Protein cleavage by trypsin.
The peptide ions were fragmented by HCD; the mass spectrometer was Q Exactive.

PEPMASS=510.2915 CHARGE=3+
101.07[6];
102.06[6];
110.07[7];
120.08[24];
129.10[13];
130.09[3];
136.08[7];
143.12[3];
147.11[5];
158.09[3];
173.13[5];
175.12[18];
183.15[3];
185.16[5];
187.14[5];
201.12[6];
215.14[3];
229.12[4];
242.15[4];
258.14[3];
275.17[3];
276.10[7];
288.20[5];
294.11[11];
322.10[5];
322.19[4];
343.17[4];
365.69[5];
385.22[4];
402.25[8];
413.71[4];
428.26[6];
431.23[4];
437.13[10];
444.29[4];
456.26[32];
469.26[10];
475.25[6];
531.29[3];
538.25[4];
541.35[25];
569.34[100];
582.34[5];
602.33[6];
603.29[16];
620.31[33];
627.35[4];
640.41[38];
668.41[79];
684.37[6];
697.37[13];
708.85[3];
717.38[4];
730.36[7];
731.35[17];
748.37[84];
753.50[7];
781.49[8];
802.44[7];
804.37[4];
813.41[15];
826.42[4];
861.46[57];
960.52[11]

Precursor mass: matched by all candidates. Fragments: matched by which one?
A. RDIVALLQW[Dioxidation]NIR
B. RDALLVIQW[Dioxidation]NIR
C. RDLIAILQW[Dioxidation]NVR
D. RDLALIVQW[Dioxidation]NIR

B, namely RDALLVIQW[Dioxidation]NIR. In terms of matched b and y ions, the counts are 10 for A, 13 for B, 4 for C and 10 for D.

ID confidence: 0.90
Peaks accounted for: immonium Q = 101.07, y1-NH3+ = 158.09, y1+ = 175.12, internal IQ = 242.15, y2+ = 288.20, b3+ = 343.17, y3-NH3+ = 385.22, y3+ = 402.25, a4+ = 428.26, y6++ = 431.23, b4+ = 456.26, a5+ = 541.35, b5+ = 569.34, y4-NH3+ = 603.29, y4+ = 620.31, a6+ = 640.41, b6+ = 668.41, y5-NH3+ = 731.35, y5+ = 748.37, a7+ = 753.50, b7+ = 781.49, y6+ = 861.46, y7+ = 960.52